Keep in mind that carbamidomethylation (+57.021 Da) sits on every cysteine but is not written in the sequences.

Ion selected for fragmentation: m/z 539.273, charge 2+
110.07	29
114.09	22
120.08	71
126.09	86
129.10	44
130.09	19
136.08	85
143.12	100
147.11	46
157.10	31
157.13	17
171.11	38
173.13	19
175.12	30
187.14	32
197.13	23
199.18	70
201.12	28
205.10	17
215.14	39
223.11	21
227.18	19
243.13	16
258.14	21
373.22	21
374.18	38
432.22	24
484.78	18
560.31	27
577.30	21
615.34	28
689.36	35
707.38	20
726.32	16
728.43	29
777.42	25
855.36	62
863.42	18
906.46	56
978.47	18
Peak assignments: y3 +HAF at 374.18; y6 +TTI at 689.36; y9 +GTM at 978.47; b2 +VG at 157.10; b3 +T at 258.14; a2 at 129.10; Imm-H at 110.07; Imm-F at 120.08
Peptide: VGTMTTIHAF
Confidence: moderate, 75%
Observed mass: 1076.531 Da

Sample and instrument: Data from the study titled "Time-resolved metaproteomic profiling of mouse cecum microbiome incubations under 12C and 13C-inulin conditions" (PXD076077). The digesting enzyme was trypsin. The spectra come from Orbitrap Fusion, and fragmentation was by HCD.